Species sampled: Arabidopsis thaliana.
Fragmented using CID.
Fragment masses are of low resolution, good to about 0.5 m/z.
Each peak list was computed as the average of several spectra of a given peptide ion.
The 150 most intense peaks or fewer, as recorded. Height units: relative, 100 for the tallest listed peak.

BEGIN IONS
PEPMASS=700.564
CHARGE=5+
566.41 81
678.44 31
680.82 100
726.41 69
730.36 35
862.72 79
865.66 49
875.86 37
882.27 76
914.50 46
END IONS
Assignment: (itraq8)-ENIEDLPDK(itraq8)YDVVFDAIGMC(cam)DK(itraq8)
Confidence: 0.90
PTMs: an iTRAQ 8-plex tag on the N-terminus, an iTRAQ 8-plex tag on K9, carbamidomethylation on C20 and an iTRAQ 8-plex tag on K22
Molecular formula: C133[13C]21H244N35[15N]3O49S2
Cleavages seen: 5 of 21
Protein match: NADPH-dependent alkenal/one oxidoreductase, chloroplastic (AOR, Q9ZUC1)
Residues: 282-303
Taxon: Arabidopsis thaliana
Order not fixed by the main ion series: E1-D5, L6-V12, V13-I17, G18-M19, D21-K22
Matched peaks: 566.41: y2; 726.41: y3; 730.36: y10^2; 865.66: y17^3; 914.50: y5